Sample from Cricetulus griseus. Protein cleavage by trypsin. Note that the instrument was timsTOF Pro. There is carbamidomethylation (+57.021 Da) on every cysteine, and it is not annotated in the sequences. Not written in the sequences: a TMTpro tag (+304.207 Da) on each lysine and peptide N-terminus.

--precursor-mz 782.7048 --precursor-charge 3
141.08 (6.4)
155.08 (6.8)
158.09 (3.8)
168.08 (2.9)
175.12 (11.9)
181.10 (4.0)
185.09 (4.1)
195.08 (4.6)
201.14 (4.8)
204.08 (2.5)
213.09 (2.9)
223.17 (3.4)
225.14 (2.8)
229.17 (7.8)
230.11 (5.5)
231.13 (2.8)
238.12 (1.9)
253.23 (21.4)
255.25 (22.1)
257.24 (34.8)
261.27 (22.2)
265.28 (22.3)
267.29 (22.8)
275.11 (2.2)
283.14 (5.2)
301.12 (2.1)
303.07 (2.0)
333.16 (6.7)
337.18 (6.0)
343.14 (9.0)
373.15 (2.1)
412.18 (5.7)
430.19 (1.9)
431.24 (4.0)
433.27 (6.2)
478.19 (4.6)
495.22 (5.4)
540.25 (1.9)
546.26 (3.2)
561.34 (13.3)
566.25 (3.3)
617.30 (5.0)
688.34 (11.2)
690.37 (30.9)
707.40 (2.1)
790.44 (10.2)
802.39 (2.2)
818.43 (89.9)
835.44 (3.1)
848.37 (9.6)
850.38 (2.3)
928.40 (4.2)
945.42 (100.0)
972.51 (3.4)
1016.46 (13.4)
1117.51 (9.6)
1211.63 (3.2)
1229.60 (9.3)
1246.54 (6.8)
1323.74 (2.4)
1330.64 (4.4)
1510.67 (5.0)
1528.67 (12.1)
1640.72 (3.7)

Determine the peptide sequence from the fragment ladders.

The precursor at m/z 782.7048 with charge 3+ has a neutral mass of 2345.093 Da.

y ladder as read from the C-terminus, with water plus a proton (19.018) as the base:
y1 175.12: +156.10 = R
y3 431.24: +256.12 = maybe Q + Q
y4 546.26: +115.02 = D
y5 617.30: +71.04 = A
y6 688.34: +71.04 = A
y7 848.37: +160.03 = C(+57.02)
y8 945.42: +97.05 = P
y9 1016.46: +71.04 = A
y10 1117.51: +101.05 = T
y11 1246.54: +129.03 = E
y? 1528.67: +282.13 = a gap of unknown composition
Final y -> MH+: 817.43 = a gap of unknown composition

b ions read from the N-terminal end; the starting point is a proton (1.007):
b1 433.27: +432.26 = Q with the terminal +304.21
b2 561.34: +128.07 = Q
b3 690.37: +129.03 = E
b4 818.43: +128.06 = Q
b6 972.51: +154.08 = a gap consistent with G + P
b8 1229.60: +257.09 = a gap consistent with C(+57.02) + P, or E + Q
b9 1330.64: +101.04 = T

Given the precursor mass, the b ion at 972.51 and the y ion at 1246.54 break bonds that are 128.06 apart: Q

Partial sequence: QQEQ<154.08>QETAPCAAD<256.12>R.

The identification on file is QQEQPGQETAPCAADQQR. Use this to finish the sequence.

The gap of 154.08 is PG, calculated 154.074.
The gap of 256.12 is QQ, calculated 256.117.
Its calculated mass is 2345.099 Da, and the precursor gives 2345.093.

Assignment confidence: high, 99%
Fragment assignments: {"155.08": "internal PG", "158.09": "y1-NH3", "175.12": "y1", "283.14": "internal QPG", "412.18": "internal EQPG", "430.19": "internal QETA", "431.24": "y3", "433.27": "b1", "546.26": "y4", "561.34": "b2", "617.30": "y5", "688.34": "y6", "690.37": "b3", "790.44": "a4", "818.43": "b4", "848.37": "y7", "928.40": "y8-NH3", "945.42": "y8", "972.51": "b6", "1016.46": "y9", "1117.51": "y10", "1229.60": "b8", "1246.54": "y11", "1330.64": "b9", "1510.67": "y14-H2O", "1528.67": "y14"}